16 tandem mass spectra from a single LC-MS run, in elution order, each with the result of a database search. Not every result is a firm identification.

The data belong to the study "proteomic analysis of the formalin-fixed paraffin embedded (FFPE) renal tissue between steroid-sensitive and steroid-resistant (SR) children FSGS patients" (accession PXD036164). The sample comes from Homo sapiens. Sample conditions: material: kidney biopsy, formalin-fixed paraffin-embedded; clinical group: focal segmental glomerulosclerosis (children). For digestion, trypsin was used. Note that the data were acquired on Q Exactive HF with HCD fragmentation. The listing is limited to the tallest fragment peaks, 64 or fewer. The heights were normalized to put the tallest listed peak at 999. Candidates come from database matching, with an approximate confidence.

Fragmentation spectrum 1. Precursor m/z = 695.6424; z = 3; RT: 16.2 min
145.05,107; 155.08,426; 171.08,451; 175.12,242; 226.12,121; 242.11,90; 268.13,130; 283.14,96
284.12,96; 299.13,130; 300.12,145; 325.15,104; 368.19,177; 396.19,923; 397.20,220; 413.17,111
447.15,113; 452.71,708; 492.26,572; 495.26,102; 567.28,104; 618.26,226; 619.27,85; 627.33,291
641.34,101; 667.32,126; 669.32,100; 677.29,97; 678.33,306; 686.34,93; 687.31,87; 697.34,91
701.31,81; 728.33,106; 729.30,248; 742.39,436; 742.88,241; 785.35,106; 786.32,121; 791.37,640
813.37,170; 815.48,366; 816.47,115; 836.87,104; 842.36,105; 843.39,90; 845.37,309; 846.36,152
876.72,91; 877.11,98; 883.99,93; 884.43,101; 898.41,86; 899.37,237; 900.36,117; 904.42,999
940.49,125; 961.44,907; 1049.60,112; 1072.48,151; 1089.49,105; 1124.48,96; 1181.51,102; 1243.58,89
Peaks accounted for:
b2 155.08
int. P[+15.9949]G 171.08
y1 175.12
int. PQ 226.12
int. P[+15.9949]GA 242.11
b3 268.13
int. GPQ 283.14
int. P[+15.9949]GE 300.12
b4 325.15
a5 368.19
b5 396.19
int. P[+15.9949]P[+15.9949]GE 413.17
y8^2 452.71
y4 492.26
b8-H2O 677.29
y6 678.33
y7 791.37
y16-CH4SO^2 813.37
y16^2 845.37
y8 904.42
y9 961.44
y10-NH3 1072.48
y10 1089.49
b12 1124.48
y12 1243.58
Leading candidate: GPP[+15.9949]GAP[+15.9949]GEM[+15.9949]GPQGP[+15.9949]P[+15.9949]GEP[+15.9949]GFR (70%); else another sequence or form (30%)

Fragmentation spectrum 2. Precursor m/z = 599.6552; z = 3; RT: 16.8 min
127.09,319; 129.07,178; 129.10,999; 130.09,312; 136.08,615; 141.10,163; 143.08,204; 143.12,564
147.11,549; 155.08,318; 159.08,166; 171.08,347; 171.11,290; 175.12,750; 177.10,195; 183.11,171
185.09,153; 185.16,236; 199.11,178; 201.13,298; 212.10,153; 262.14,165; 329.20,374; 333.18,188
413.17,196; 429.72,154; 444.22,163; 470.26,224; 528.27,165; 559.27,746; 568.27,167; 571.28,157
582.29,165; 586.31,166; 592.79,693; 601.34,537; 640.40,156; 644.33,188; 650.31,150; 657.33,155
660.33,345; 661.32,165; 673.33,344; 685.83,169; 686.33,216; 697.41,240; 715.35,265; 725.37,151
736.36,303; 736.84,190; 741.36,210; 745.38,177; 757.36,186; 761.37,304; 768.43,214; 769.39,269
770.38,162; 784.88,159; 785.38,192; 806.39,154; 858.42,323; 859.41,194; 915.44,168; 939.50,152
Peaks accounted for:
y1-H2O 129.10
y1-NH3 130.09
y1 147.11
b2-NH3 183.11
y2 262.14
y3 333.18
y8^2 429.72
y4-H2O 444.22
y5 559.27
b6 640.40
y6 660.33
y14^2 686.33
b7 697.41
y7 761.37
b16^2 768.43
y8 858.42
y9 915.44
Leading candidate: AKIIAE[+14.0157]GANGPTTPEADK (50%); else AK[+14.0157]IIAEGANGPTTPEADK (35%); else another sequence or form (15%)

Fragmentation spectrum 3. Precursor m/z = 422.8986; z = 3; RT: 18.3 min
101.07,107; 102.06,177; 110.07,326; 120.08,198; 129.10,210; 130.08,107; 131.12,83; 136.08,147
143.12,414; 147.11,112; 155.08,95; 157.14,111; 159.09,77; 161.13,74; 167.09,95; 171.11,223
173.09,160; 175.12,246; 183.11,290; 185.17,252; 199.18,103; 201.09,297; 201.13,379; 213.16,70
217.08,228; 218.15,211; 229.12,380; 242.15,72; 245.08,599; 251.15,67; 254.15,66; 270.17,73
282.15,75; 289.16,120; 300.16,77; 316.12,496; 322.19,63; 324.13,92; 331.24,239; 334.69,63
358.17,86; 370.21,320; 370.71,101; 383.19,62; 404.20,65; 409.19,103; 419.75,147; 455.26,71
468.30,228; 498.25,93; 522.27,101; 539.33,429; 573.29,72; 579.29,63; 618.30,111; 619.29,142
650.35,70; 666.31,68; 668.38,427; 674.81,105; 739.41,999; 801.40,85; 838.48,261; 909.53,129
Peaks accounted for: none
Leading candidate: unknown

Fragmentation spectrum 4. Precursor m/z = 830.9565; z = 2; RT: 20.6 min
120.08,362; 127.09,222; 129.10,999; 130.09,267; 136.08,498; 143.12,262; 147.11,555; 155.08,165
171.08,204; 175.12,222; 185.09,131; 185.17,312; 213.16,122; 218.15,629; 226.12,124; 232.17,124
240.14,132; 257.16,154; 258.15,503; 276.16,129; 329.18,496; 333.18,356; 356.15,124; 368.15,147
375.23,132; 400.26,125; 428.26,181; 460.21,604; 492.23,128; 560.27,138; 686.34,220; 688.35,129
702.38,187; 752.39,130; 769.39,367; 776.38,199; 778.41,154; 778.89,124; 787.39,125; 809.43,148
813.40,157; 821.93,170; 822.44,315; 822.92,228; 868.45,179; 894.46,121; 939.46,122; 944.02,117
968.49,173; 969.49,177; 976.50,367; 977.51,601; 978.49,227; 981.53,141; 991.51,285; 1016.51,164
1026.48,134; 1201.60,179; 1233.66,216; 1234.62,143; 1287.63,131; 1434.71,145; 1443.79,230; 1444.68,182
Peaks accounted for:
immonium F 120.08
y1-H2O 129.10
y1-NH3 130.09
y1 147.11
y2 218.15
b3 258.15
b4 329.18
y3 333.18
b5 428.26
int. PAE[+14.0157]FT 560.27
y13^2 702.38
p-H2O^2 821.93
p-NH3^2 822.44
y8 894.46
b10 981.53
y9 991.51
y11 1233.66
Leading candidate: TGVAVNKPAE[+14.0157]FTVDAK (45%); else TGVAVNK[+14.0157]PAEFTVDAK (40%)
From protein: Filamin-A (FLNA, P21333); Position in protein: 685-700; Taxon: Homo sapiens

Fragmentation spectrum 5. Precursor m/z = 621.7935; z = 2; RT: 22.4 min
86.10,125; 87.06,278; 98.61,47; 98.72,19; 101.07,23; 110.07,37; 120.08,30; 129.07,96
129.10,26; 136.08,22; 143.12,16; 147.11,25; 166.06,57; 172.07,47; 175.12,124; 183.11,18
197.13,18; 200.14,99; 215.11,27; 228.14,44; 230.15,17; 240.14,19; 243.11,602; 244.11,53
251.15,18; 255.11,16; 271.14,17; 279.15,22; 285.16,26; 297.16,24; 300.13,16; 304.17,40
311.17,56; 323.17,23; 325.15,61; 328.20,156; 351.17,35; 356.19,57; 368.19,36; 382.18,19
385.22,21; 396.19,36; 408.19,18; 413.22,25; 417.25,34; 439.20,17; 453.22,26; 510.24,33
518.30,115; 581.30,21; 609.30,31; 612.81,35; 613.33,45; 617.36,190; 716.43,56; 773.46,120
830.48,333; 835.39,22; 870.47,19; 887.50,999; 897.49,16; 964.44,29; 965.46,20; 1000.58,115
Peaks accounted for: none
Leading candidate: no confident match

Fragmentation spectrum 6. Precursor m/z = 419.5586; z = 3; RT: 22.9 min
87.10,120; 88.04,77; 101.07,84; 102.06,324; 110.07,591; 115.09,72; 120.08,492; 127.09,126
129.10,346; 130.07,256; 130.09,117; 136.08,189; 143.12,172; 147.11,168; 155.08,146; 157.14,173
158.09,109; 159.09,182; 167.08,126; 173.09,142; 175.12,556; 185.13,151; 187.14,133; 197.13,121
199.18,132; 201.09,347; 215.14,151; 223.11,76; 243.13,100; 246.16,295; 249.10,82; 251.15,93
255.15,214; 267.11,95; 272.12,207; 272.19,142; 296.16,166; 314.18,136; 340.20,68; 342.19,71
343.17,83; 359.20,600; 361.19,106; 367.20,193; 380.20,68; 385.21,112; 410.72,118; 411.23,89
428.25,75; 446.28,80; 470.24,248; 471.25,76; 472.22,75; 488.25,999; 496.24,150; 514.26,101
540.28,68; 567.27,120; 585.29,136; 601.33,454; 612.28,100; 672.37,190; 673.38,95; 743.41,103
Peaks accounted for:
a1 102.06
int. AL-CO 157.14
y1-NH3 158.09
a2 173.09
y1 175.12
int. AL 185.13
b2 201.09
int. LE 243.13
y2-NH3 255.15
b3-H2O 296.16
b3 314.18
y3 359.20
b4-H2O 367.20
b4 385.21
y4-H2O 470.24
y4 488.25
b5-H2O 496.24
b5 514.26
b6 585.29
y5 601.33
y6 672.37
y7 743.41
Leading candidate: EALAEAALESPR (99%)
Elemental formula: C53H89N15O20; Precursor mass error: +10.4 ppm; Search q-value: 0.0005; From protein: Na(+)/H(+) exchange regulatory cofactor NHE-RF1 (NHERF1, O14745); Position in protein: 271-282; Taxon: Homo sapiens

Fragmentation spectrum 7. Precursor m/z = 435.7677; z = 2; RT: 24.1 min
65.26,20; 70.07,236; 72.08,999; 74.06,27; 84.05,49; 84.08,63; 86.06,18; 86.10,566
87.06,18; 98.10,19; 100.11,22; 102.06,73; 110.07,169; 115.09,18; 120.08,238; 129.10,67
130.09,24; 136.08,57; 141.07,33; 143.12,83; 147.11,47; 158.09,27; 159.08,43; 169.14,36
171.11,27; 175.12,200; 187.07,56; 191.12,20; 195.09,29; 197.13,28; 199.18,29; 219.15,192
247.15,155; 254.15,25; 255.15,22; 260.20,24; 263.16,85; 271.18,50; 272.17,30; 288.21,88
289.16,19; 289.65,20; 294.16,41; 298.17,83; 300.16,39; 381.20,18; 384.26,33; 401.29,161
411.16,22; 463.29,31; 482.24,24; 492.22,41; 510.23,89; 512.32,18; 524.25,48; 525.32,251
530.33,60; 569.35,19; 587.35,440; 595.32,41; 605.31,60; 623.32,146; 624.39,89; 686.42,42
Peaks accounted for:
immonium P 70.07
immonium V 72.08
immonium F 120.08
y1-NH3 158.09
int. VP-CO 169.14
y1 175.12
int. VP 197.13
a2 219.15
b2 247.15
int. PK[+27.9949] 254.15
y2-NH3 255.15
y4^2 263.16
y2 272.17
y4 525.32
y5 624.39
Leading candidate: FVVPK[+27.9949]PR (90%)
Elemental formula: C42H67N11O9; Precursor mass error: +9.8 ppm; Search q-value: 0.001; From protein: Solute carrier family 25 member 3 (SLC25A3, Q00325); Position in protein: 248-254; Taxon: Homo sapiens

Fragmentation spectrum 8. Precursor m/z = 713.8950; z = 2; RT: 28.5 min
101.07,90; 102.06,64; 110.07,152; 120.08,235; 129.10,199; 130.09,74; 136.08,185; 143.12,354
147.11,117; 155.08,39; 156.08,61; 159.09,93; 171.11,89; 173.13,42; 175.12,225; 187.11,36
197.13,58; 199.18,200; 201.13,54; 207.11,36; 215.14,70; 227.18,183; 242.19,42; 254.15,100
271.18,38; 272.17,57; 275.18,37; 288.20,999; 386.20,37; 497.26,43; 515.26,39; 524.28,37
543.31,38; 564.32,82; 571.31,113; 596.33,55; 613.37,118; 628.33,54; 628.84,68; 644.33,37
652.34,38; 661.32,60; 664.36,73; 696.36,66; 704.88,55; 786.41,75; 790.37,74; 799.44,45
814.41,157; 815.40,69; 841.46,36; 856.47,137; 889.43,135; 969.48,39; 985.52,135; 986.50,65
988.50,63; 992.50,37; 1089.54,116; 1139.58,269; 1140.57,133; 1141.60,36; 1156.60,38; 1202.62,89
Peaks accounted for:
immonium E 102.06
a2 143.12
immonium W 159.09
b2 171.11
y1 175.12
y2-NH3 271.18
y2 288.20
y3-NH3 386.20
int. K[+14.0157]EGW 515.26
y9^2 564.32
b5 571.31
y5 613.37
b6 628.33
y10^2 628.84
y11^2 664.36
p-H2O^2 704.88
b7 814.41
y7 856.47
y8 985.52
b10 1139.58
Leading candidate: VAEK[+14.0157]EGWPLDIR (90%)
Elemental formula: C65H103N17O19; Precursor mass error: +9.7 ppm; From protein: Aconitate hydratase, mitochondrial (ACO2, Q99798); Position in protein: 367-378; Taxon: Homo sapiens

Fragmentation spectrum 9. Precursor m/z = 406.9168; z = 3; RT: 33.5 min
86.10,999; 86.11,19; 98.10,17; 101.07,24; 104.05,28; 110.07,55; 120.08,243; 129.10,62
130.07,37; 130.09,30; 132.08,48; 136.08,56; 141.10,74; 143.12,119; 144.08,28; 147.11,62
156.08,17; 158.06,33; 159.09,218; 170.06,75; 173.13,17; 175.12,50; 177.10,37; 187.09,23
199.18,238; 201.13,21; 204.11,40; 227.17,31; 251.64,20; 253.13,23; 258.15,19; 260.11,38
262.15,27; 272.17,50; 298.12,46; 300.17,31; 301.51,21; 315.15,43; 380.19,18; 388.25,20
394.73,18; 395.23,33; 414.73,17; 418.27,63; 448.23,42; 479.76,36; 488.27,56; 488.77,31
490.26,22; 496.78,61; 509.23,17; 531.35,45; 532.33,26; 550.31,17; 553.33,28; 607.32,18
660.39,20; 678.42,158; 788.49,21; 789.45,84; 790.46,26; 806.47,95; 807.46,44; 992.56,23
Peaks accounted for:
immonium L/I 86.10
immonium Q 101.07
immonium F 120.08
y1-H2O 129.10
y1-NH3 130.09
y1 147.11
immonium W 159.09
a2 199.18
y3-NH3^2 201.13
b2 227.17
y2-H2O 258.15
int. IW-CO 272.17
int. IW 300.17
int. WQ 315.15
y6-H2O^2 394.73
y6-NH3^2 395.23
y3 418.27
y7-NH3^2 488.27
y7^2 496.78
y4 531.35
y8^2 553.33
y5 678.42
y6-NH3 789.45
y6 806.47
y7 992.56
Leading candidate: IIWQFIK[+14.0157]EK (85%); else another sequence or form (15%)
Elemental formula: C61H95N13O13; Precursor mass error: +9.3 ppm; From protein: Isocitrate dehydrogenase [NADP], mitochondrial (IDH2, P48735); Position in protein: 61-69; Taxon: Homo sapiens

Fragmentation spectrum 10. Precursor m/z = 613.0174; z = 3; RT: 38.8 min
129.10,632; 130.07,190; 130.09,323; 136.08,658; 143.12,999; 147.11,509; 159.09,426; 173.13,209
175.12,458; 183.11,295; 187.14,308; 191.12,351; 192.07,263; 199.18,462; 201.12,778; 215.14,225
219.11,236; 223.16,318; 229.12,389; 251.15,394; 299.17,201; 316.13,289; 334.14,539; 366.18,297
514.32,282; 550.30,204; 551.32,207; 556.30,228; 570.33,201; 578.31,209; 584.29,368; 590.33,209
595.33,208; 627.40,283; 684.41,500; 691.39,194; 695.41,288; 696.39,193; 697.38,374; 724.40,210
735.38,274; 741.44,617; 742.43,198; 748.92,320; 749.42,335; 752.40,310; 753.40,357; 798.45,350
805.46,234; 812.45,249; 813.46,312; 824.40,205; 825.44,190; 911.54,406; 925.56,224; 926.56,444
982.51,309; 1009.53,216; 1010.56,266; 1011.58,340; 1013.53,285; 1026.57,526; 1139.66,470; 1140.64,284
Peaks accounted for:
y1-H2O 129.10
y1-NH3 130.09
y1 147.11
a2 191.12
b2 219.11
b3-H2O 316.13
b3 334.14
int. DIH 366.18
y4 514.32
y10^2 570.33
b5 584.29
y5 627.40
y12^2 695.41
b6 697.38
y6 741.44
b9 982.51
y9-NH3 1009.53
y9 1026.57
y10 1139.66
Leading candidate: FADIHIIGDINIRPNK as its M+1 isotope (99%)
Elemental formula: C83H134N24O23; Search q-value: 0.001; From protein: Solute carrier family 12 member 1 (SLC12A1, Q13621); Position in protein: 970-985; Taxon: Homo sapiens

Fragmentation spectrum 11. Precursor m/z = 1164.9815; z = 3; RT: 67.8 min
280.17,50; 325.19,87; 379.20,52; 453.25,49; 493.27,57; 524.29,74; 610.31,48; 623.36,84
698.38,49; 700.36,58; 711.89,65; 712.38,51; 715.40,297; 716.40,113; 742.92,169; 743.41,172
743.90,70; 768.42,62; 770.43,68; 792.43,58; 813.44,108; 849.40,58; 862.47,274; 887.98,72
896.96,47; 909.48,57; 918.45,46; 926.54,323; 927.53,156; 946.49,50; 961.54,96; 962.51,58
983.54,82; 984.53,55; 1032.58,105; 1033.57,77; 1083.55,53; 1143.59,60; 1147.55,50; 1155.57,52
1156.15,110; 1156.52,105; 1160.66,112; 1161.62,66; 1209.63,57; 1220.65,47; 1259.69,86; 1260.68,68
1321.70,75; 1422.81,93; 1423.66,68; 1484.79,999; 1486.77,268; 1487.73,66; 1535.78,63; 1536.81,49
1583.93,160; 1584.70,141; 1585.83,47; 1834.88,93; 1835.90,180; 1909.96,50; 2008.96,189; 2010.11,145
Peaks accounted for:
int. VPQ 325.19
int. PQVQA 524.29
y7-NH3 698.38
b6 700.36
b14^2 711.89
y7 715.40
y14^2 742.92
b15^2 768.42
y15^2 792.43
b7 813.44
y8 862.47
b18-H2O^2 896.96
b8 926.54
b19-H2O^2 946.49
y9 961.54
b9 983.54
y10 1032.58
y11-NH3 1143.59
b11 1209.63
y12 1259.69
y14 1484.79
Leading candidate: IK[+14.0157]QDSNLIGPEGGVLSSTVVPQVQAVFPEGALTK (30%); else IKQD[+14.0157]SNLIGPEGGVLSSTVVPQVQAVFPEGALTK (10%); else another sequence or form (60%)

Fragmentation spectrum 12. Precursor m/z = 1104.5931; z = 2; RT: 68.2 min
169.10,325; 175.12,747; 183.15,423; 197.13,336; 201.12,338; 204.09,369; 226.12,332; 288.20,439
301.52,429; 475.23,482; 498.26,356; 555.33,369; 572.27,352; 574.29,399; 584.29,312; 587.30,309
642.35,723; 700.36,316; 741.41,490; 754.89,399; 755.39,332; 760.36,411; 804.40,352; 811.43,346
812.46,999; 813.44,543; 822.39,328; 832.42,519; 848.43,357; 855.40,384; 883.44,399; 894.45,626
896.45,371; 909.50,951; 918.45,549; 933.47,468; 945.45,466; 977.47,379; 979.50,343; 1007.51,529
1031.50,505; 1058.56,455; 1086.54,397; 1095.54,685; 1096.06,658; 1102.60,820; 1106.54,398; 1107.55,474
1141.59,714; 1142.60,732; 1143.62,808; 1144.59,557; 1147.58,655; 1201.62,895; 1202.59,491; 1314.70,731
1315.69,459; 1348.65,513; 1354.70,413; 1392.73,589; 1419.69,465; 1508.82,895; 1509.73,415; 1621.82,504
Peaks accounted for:
y1 175.12
b6 700.36
y14^2 754.89
y8 804.40
y15^2 811.43
b7 894.45
y17^2 909.50
y9 918.45
b8 1007.51
y10 1031.50
p-NH3^2 1096.06
y12 1201.62
y13 1314.70
y14 1508.82
Leading candidate: DFQPVLH[+57.0215]LVALNSPLSGGMR (40%); else another sequence or form (60%)

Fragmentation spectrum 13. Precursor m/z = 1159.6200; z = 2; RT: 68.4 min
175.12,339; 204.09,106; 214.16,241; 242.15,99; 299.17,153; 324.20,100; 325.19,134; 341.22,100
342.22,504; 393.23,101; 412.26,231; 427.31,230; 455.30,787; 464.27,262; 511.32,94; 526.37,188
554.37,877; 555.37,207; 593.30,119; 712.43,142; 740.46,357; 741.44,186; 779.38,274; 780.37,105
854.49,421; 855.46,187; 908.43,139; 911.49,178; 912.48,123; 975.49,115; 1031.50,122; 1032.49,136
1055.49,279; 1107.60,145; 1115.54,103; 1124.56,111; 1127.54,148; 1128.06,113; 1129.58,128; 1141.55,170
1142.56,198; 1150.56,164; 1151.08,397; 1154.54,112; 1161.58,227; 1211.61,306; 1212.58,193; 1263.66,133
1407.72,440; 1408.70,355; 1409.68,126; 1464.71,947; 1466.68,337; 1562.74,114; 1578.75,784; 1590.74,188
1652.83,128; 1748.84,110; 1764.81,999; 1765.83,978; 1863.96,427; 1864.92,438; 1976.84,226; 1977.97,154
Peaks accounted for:
y1 175.12
b2 214.16
int. QI 242.15
b3-H2O 324.20
b3-NH3 325.19
int. QIV 341.22
b3 342.22
y3 393.23
b4 455.30
y4 464.27
a5 526.37
b5 554.37
y5 593.30
b6 740.46
y6 779.38
b7 854.49
y7 908.43
y8 1055.49
p-NH3^2 1151.08
y9 1154.54
y12 1407.72
y13 1464.71
y14 1578.75
Leading candidate: AK[+14.0157]QIVWNGPVGVFEWEAFAR (85%); else another sequence or form (15%)
Elemental formula: C111H160N28O27; Precursor mass error: +10.6 ppm; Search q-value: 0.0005; From protein: Phosphoglycerate kinase 1 (PGK1, P00558); Position in protein: 331-350; Taxon: Homo sapiens

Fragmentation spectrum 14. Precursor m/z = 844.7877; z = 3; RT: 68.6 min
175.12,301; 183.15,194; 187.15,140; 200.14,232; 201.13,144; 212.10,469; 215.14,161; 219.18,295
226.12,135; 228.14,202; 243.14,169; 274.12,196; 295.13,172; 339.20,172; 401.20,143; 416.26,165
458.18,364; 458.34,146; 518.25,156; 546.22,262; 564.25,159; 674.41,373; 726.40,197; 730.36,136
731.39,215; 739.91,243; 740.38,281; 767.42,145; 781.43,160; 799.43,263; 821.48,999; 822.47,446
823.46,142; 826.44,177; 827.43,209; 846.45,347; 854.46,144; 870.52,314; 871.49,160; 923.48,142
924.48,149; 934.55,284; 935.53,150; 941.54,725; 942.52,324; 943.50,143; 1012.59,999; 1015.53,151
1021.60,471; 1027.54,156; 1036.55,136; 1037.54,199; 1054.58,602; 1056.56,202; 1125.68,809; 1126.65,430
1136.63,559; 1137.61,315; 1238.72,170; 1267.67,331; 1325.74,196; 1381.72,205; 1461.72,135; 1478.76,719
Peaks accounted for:
b2 274.12
int. PIQ 339.20
int. SEAL 401.20
y4 458.34
y6 674.41
b6 726.40
y7 821.48
b7 854.46
b8-H2O 923.48
b8-NH3 924.48
y8 934.55
y9 1021.60
b9-H2O 1036.55
b9-NH3 1037.54
b9 1054.58
y10 1136.63
y11 1267.67
y12 1381.72
y13-NH3 1461.72
y13 1478.76
Leading candidate: LC[+57.0215]NKPIQSLPNMDSIFSEALLK[+14.0157] (60%); else LC[+57.0215]NKPIQSLPNMDSIFSE[+14.0157]ALLK (10%); else another sequence or form (30%)

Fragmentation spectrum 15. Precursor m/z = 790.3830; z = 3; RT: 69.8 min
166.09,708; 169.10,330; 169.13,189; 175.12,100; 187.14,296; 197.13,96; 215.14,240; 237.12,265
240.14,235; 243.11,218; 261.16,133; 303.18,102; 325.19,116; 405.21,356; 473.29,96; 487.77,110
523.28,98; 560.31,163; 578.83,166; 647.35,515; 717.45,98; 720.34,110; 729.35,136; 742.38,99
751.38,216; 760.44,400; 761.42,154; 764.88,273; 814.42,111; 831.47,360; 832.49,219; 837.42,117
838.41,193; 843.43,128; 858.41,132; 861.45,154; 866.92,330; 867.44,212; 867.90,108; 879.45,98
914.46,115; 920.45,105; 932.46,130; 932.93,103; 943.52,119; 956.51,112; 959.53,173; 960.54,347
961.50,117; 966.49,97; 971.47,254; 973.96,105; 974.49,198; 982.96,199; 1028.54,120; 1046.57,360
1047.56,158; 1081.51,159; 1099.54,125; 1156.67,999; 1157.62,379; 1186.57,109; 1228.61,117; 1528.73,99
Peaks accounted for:
y1 166.09
y2 237.12
b2-H2O 240.14
y4 405.21
b12-H2O^2 720.34
b12^2 729.35
b13^2 764.88
b14^2 838.41
b15-NH3^2 858.41
b15^2 866.92
b8 966.49
b17-H2O^2 973.96
b17^2 982.96
b9 1081.51
b10 1228.61
b13 1528.73
Leading candidate: KEEHLSIEDFTQAFGMTPAAF (99%)
Elemental formula: C107H157N25O34S; Precursor mass error: +9.5 ppm; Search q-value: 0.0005; From protein: Villin-1 (VIL1, P09327); Position in protein: 789-809; Taxon: Homo sapiens; Cleavage: one end was not made by the enzyme

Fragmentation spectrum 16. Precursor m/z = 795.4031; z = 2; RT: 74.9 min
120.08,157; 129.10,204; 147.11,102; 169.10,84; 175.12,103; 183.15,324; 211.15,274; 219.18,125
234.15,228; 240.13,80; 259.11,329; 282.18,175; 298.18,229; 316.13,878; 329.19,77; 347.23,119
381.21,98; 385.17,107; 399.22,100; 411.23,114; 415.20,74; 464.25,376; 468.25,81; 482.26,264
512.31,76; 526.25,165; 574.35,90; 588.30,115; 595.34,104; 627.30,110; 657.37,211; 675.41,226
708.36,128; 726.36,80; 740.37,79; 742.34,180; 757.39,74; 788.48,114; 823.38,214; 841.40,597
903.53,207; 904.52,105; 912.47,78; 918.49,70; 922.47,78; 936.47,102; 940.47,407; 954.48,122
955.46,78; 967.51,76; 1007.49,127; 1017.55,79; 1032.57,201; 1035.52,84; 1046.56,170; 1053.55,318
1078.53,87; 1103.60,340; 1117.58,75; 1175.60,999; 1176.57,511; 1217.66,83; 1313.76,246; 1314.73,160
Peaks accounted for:
y1 175.12
int. PAA 240.13
b2 259.11
b3 316.13
b4 415.20
int. PAALD 468.25
y11^2 588.30
y6 708.36
y7 823.38
y8 936.47
y9 1007.49
y10 1078.53
y11 1175.60
Leading candidate: [+27.9949]-MVGVPAALDMMLTGR (85%); else another sequence or form (15%)
Elemental formula: C67H116N18O20S3; Precursor mass error: +8.9 ppm; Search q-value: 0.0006; From protein: Trifunctional enzyme subunit alpha, mitochondrial (HADHA, P40939); Position in protein: 191-205; Taxon: Homo sapiens